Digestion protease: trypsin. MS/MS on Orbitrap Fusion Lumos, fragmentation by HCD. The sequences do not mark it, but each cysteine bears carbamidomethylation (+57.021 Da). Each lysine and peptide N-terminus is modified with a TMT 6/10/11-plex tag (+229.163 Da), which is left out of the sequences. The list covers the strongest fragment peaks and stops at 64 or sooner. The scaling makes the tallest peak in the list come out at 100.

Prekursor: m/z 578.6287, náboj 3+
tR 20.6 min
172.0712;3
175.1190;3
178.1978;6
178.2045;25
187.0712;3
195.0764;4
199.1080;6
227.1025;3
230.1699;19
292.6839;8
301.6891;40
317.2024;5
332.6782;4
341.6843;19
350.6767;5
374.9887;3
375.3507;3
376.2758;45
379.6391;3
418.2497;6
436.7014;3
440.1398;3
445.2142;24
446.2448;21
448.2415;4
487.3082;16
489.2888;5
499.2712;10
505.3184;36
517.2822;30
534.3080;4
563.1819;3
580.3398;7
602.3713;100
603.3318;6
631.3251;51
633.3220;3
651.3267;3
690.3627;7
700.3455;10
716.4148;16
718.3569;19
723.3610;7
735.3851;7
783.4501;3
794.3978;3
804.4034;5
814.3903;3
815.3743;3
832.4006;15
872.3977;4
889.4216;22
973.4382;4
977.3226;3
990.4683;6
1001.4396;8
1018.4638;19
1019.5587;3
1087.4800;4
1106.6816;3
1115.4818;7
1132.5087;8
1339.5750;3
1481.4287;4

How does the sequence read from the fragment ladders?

From precursor m/z 578.6287 and charge 3+, the neutral mass comes to 1732.864 Da.

y ladder from the C-terminus, baseline water + proton = 19.018:
y1 376.2758: +357.2580 = K(+229.16)
y2 505.3184: +129.0426 = E
y3 602.3713: +97.0529 = P
y4 716.4148: +114.0435 = N
Remainder from the last y ion to MH+: 1017.46 = unidentified residues

Series: b; read from: N-terminus; start: a proton (1.007):
b1 317.2024: +316.1951 = S with the terminal +229.16
b2 446.2448: +129.0424 = E
b3 517.2822: +71.0374 = A
b4 631.3251: +114.0429 = N
b5 718.3569: +87.0318 = S
b6 832.4006: +114.0437 = N
b7 889.4216: +57.0210 = G
b8 1018.4638: +129.0422 = E
b9 1132.5087: +114.0449 = N
From the final b ion to the whole peptide (MH+ minus water): 583.35 = unidentified residues

It matches SEANSNGENPEK, which is 1732.863 Da by calculation.

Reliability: confident
What each peak is: 376.28 [y1 +K]; 505.32 [y2 +E]; 602.37 [y3 +P]; 301.69 [y3 2+]; 716.41 [y4 +N]; 317.20 [b1 +S]; 446.24 [b2 +E]; 517.28 [b3 +A]; 631.33 [b4 +N]; 718.36 [b5 +S]; 832.40 [b6 +N]; 889.42 [b7 +G]; 1018.46 [b8 +E]; 1132.51 [b9 +N]; 487.31 [y2-H2O]; 292.68 [y3-H2O 2+]; 499.27 [b3-H2O]; 700.35 [b5-H2O]; 814.39 [b6-H2O]; 815.37 [b6-NH3]; 872.40 [b7-NH3]; 1001.44 [b8-NH3]; 1115.48 [b9-NH3]; 418.25 [a2]; 489.29 [a3]; 603.33 [a4]; 690.36 [a5]; 804.40 [a6]; 990.47 [a8]; 172.07 [internal NG]; 187.07 [internal GE]; 199.11 [internal PE-CO]; 227.10 [internal PE]; 230.17 [whole tag]